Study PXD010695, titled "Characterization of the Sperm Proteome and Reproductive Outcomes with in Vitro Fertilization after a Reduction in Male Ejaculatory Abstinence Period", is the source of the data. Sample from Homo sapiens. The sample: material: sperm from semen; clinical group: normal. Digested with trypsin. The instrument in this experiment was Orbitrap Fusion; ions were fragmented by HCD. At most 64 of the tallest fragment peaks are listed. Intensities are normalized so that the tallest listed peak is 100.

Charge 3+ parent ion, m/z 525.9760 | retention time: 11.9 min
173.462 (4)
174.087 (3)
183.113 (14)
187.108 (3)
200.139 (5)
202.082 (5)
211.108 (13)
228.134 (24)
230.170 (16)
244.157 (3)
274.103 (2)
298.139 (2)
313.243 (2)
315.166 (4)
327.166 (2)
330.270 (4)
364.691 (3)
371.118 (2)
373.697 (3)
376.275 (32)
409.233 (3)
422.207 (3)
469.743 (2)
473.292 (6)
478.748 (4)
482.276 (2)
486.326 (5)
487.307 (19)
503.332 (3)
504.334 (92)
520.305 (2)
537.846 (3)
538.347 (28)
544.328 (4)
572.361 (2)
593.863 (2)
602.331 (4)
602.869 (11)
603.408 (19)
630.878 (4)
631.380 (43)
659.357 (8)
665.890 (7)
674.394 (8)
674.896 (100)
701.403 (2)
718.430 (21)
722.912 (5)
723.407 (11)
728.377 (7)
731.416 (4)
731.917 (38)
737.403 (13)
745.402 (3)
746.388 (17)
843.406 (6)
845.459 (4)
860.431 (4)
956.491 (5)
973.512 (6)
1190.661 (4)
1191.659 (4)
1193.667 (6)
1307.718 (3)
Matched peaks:
376.275: y1
504.334: y2
603.408: y3
718.430: y4
538.347: y5²⁺
602.869: y6²⁺
631.380: y7²⁺
674.896: y8²⁺
731.917: y9²⁺
228.134: b2
315.166: b3
973.512: b7
486.326: y2-H2O
487.307: y2-NH3
244.157: y2-NH3²⁺
701.403: y4-NH3
593.863: y6-H2O²⁺
665.890: y8-H2O²⁺
722.912: y9-H2O²⁺
723.407: y9-NH3²⁺
211.108: b2-NH3
298.139: b3-NH3
956.491: b7-NH3
478.748: b7-NH3²⁺
200.139: a2
520.305: parent-NH3³⁺
174.087: int(NS-CO)
202.082: int(NS)
274.103: int(SGE)
473.292: int(K[TMT6plex]D)
544.328: int(GEK[TMT6plex])
572.361: int(K[TMT6plex]DV)
602.331: int(EK[TMT6plex]D)
659.357: int(GEK[TMT6plex]D)
230.170: whole tag
Candidates, best first:
- LNSGEK[TMT6plex]DVQK[TMT6plex] (0.99)
Modifications: a TMT 6/10/11-plex tag on K6 and a TMT 6/10/11-plex tag on K10 | Chemical formula: C62[13C]8H120N16[15N]2O22 | Error: +1.8 ppm | Bonds covered: 9 of 9 | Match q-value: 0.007 | Protein: Semenogelin-2 (SEMG2, Q02383) | Position in protein: 418-427 | Species: Homo sapiens | Order not fixed by the main ion series: none